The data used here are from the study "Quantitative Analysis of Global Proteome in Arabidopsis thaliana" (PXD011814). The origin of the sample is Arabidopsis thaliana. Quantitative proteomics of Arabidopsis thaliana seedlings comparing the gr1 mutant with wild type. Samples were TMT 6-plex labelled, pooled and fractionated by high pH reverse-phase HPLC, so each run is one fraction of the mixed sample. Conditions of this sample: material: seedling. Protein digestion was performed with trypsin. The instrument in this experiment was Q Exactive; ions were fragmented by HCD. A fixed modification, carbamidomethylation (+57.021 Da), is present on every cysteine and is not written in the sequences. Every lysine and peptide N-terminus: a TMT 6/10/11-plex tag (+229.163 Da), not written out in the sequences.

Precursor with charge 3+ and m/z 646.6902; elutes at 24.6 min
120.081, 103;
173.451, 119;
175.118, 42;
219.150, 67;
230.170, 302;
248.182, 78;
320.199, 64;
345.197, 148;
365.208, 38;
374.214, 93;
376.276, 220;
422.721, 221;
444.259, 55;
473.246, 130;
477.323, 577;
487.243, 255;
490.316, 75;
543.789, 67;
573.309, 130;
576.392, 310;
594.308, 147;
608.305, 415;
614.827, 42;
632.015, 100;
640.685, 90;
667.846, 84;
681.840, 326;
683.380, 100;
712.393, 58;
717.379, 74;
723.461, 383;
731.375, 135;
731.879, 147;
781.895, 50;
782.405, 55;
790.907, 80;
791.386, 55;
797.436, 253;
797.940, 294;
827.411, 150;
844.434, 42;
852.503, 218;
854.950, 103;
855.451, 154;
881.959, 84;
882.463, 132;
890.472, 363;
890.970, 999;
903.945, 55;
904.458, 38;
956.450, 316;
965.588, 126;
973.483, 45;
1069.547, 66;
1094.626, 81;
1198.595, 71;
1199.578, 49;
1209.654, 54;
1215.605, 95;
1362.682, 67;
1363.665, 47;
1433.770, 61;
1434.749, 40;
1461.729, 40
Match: DVERDEIEFVTK
Estimated confidence: 99%
PTMs: only the fixed ones | Elemental formula: C80[13C]8H142N18[15N]2O28 | Monoisotopic mass: 1937.0512 Da | Matched intensity: 62% | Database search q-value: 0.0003 | Observed mass: 1937.049 Da | Order not shown by the fragments: V2-E3
What each peak is: F immonium at 120.081, intact tag at 230.170, b1 at 345.197, b4^2 at 365.208, y1 at 376.276, b5^2 at 422.721, y2 at 477.323, b6^2 at 487.243, b7^2 at 543.789, b3 at 573.309, y3 at 576.392, b8^2 at 608.305, precursor-18^3 at 640.685, b9^2 at 681.840, y9^2 at 683.380, y4 at 723.461, b10^2 at 731.375, b10^2 isotope at 731.879, b11^2 at 781.895, y11^2 at 797.436, y11^2 isotope at 797.940, b5-17 at 827.411, b5 at 844.434, y5 at 852.503, b6-17 at 956.450, y6 at 965.588, b6 at 973.483, b7-17 at 1069.547, y7 at 1094.626, y8 at 1209.654, b8 at 1215.605, b9 at 1362.682, b10 at 1461.729